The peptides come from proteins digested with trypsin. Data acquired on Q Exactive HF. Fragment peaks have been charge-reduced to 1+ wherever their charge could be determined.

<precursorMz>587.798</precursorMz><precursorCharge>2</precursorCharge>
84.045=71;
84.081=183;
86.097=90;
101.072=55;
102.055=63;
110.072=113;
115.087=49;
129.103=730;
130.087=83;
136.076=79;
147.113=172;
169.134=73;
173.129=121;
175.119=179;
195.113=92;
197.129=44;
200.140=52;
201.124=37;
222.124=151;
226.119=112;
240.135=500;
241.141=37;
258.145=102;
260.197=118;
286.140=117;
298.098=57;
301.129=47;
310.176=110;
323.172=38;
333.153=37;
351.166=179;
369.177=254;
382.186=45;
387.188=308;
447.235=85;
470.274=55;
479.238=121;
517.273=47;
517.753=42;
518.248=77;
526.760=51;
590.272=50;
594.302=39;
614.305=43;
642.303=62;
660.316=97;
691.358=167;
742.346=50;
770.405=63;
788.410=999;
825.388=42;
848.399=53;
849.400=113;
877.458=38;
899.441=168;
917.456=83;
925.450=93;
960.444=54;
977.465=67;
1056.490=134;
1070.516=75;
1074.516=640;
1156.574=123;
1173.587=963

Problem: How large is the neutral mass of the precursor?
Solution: Computed: 1173.581 Da. Method: (m/z − 1.00728) × 2.

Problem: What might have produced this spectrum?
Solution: EKEPPFHYK
Estimated probability: 99%

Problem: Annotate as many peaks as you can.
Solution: 147.113 -> y1+ +K, 310.176 -> y2+ +Y, 447.235 -> y3+ +H, 594.302 -> y4+ +F, 691.358 -> y5+ +P, 788.410 -> y6+ +P, 917.456 -> y7+ +E, 258.145 -> b2+ +EK, 387.188 -> b3+ +E, 129.103 -> y1-H2O+, 130.087 -> y1-NH3+, 899.441 -> y7-H2O+, 240.135 -> b2-H2O+, 369.177 -> b3-H2O+, 848.399 -> b7-NH3+, 102.055 -> a1+, 382.186 -> int. PFH, 479.238 -> int. PPFH, 642.303 -> int. PPFHY, 84.045 -> immonium E-H2O, 84.081 -> immonium K-NH3, 110.072 -> immonium H, 136.076 -> immonium Y

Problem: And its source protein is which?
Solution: Cupin 2 conserved barrel domain-containing protein (SMU2921, C1KU41), residues 13 to 21.